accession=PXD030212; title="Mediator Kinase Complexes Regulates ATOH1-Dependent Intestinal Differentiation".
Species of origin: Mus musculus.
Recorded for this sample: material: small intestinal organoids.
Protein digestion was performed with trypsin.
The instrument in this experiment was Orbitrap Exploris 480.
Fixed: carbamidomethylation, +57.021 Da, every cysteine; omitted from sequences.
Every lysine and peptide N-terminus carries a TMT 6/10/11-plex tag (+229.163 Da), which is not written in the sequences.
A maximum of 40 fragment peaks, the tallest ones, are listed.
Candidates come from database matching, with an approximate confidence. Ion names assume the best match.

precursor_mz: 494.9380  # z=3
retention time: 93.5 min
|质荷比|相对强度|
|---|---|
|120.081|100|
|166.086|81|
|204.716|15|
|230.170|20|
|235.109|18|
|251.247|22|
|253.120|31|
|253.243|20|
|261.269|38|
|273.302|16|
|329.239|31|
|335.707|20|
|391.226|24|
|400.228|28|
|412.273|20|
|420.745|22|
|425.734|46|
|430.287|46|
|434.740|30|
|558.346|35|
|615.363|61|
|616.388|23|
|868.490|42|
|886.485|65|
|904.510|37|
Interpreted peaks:
166.09 → y1 +F
253.12 → y2 +S
329.24 → b1 +V
430.29 → b2 +T
558.35 → b3 +Q
615.36 → b4 +G
904.51 → b7 +TTS
235.11 → y2-H2O
412.27 → b2-H2O
886.49 → b7-H2O
120.08 → immonium F
230.17 → tag ion
Top hit: VTQGTTSVVQSF - 99%
Formula: C62[13C]4H108N15[15N]O22
Calculated mass: 1481.7929 Da
Error: -0.5 ppm
Matched intensity: 61%
Bond coverage: 7 of 11
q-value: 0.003
Termini: one end was not made by the enzyme